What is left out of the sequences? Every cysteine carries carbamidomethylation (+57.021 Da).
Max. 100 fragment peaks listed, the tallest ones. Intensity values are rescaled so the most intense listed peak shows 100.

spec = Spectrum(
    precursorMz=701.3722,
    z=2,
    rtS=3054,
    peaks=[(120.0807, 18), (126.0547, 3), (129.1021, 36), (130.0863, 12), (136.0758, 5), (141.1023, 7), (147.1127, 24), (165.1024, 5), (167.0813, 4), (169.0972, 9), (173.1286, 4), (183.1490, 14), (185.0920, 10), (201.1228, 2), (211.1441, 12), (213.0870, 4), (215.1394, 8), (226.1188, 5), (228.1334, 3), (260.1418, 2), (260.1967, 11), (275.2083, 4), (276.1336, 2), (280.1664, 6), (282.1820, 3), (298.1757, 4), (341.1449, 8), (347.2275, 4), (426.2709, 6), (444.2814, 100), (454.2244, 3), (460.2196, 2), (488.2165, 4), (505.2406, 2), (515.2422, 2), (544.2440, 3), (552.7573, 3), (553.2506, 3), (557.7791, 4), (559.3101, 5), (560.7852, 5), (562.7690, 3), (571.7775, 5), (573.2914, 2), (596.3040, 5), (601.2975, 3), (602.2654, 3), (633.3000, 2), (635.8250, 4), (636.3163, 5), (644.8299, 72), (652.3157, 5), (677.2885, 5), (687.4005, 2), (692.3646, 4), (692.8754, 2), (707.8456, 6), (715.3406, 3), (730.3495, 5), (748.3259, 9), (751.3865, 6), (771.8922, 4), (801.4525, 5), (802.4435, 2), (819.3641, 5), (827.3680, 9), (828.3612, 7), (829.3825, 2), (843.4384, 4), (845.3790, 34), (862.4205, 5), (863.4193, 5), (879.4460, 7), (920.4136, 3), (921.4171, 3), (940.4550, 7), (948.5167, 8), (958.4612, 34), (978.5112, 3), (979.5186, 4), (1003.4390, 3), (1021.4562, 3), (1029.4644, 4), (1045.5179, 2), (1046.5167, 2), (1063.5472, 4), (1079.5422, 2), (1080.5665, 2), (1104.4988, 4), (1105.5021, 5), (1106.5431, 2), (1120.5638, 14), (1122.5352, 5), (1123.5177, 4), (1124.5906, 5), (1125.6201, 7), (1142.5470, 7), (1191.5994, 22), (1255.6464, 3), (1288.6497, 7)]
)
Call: IPAGDFNKDPSIK [secure, 99%]
Modifications: none; Molecular formula: C63H100N16O20; Error: -0.1 ppm; Matched intensity: 69%; Protein match: Complement C3 (LOC127354389, A0A8C4HN87); Location: 92-104; Taxon: Dicentrarchus labrax; Precursor neutral mass: 1400.730 Da
Ion assignments: 120.0807 = imm(F) | 129.1021 = y1-H2O | 130.0863 = y1-NH3 | 141.1023 = int(PA-CO) | 147.1127 = y1 | 167.0813 = int(PS-H2O) | 169.0972 = int(PA) | 173.1286 = int(SI-CO) | 183.1490 = a2 | 185.0920 = int(PS) | 201.1228 = int(SI) | 211.1441 = b2 | 213.0870 = int(DP) | 226.1188 = int(PAG) | 260.1967 = y2 | 280.1664 = int(PSI-H2O) | 282.1820 = b3 | 298.1757 = int(PSI) | 341.1449 = int(PAGD) | 347.2275 = y3 | 426.2709 = y4-H2O | 444.2814 = y4 | 454.2244 = b5 | 488.2165 = int(PAGDF) | 505.2406 = int(DFNK) | 559.3101 = y5 | 560.7852 = y10²⁺ | 562.7690 = b11-H2O²⁺ | 571.7775 = b11²⁺ | 596.3040 = y11²⁺ | 601.2975 = b6 | 635.8250 = y12-H2O²⁺ | 636.3163 = y12-NH3²⁺ | 644.8299 = y12²⁺ | 687.4005 = y6 | 692.3646 = p-H2O²⁺ | 715.3406 = b7 | 801.4525 = y7 | 843.4384 = b8 | 940.4550 = b9-H2O | 948.5167 = y8 | 958.4612 = b9 | 1046.5167 = y9-NH3 | 1063.5472 = y9 | 1120.5638 = y10 | 1142.5470 = b11 | 1191.5994 = y11 | 1288.6497 = y12

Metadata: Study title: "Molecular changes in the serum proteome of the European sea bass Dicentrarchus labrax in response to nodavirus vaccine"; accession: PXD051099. The sample is from Dicentrarchus labrax. The study characterises the serum proteome of European sea bass by shotgun proteomics and compares serum from fish vaccinated against red-spotted grouper nervous necrosis nodavirus (RGNNV) with serum from unvaccinated fish. Sample conditions: material: blood serum. Protease used: trypsin. The mass spectrometer was Orbitrap Exploris 480.